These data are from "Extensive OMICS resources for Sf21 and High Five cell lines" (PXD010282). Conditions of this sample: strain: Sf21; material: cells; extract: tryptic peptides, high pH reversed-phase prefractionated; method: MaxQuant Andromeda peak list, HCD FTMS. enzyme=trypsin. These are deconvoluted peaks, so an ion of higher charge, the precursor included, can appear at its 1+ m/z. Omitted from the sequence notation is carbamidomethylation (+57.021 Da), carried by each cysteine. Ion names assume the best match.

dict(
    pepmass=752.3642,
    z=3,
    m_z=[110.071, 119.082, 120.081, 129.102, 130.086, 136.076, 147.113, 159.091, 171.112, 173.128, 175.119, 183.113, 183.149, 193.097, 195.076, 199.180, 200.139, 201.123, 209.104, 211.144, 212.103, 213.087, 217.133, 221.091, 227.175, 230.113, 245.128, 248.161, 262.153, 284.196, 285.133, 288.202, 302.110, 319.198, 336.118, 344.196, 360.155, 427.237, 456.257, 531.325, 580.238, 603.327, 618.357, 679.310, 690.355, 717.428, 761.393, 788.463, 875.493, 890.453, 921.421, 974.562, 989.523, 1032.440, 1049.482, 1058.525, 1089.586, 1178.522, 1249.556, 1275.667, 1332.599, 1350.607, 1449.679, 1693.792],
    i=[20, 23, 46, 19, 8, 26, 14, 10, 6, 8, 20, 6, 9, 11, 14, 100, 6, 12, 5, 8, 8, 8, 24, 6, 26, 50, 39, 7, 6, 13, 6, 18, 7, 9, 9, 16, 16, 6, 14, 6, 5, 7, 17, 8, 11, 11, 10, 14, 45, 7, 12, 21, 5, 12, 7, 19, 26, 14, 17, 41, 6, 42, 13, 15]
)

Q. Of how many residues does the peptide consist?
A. 20 residues in total.

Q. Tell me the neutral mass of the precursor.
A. With 1.00728 as the proton mass, (m/z − 1.00728) × 3 = 2254.071 Da.

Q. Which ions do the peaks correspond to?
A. 147.113 -> y1 | 248.161 -> y2 | 319.198 -> y3 | 456.257 -> y4 | 603.327 -> y5 | 690.355 -> y6 | 761.393 -> y7 | 921.421 -> y8 | 1049.482 -> y9 | 1178.522 -> y10 | 1249.556 -> y11 | 1350.607 -> y12 | 1449.679 -> y13 | 1693.792 -> y15 | 227.175 -> b2 | 284.196 -> b3 | 129.102 -> y1-H2O | 130.086 -> y1-NH3 | 1332.599 -> y12-H2O | 199.180 -> a2 | 171.112 -> int. IG | 173.128 -> int. VT-CO | 183.113 -> int. VT-H2O | 193.097 -> int. GY-CO | 201.123 -> int. VT | 209.104 -> int. HA | 213.087 -> int. DP | 217.133 -> int. PF-CO | 221.091 -> int. GY | 245.128 -> int. PF | 285.133 -> int. FH | 336.118 -> int. GYD | 344.196 -> int. PFV | 360.155 -> int. DPF | 110.071 -> imm(H) | 120.081 -> imm(F) | 136.076 -> imm(Y)

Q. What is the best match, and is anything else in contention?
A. IIGYDPFVTAEQCASFHATK - secure, 99%